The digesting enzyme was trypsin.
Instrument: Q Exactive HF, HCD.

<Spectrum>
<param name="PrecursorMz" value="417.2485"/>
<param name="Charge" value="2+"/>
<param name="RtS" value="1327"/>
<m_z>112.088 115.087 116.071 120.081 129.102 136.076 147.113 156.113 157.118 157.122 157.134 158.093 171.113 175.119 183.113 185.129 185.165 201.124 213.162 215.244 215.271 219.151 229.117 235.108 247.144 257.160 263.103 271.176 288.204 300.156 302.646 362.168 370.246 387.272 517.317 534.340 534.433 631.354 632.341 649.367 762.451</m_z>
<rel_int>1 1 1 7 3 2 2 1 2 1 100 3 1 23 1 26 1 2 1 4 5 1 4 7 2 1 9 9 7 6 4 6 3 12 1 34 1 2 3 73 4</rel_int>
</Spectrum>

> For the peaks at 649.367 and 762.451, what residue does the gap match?
The gap amounts to 113.084; the matching residue is leucine or isoleucine (L/I) at residue mass 113.084.

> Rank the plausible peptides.
ALDFVLR
Reliability: 0.99
Other possibilities: none close

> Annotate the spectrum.
imm R-NH3	112.09
imm F	120.08
a2	157.13
y1-NH3	158.09
y1	175.12
b2	185.13
int(VL-CO)	185.17
int(LD-CO)	201.12
int(VL)	213.16
int(FV-CO)	219.15
int(LD)	229.12
int(DF-CO)	235.11
int(FV)	247.14
int(DF)	263.10
y2-NH3	271.18
y2	288.20
b3	300.16
int(DFV)	362.17
y3-NH3	370.25
y3	387.27
y4-NH3	517.32
y4	534.34
y5-H2O	631.35
y5-NH3	632.34
y5	649.37
y6	762.45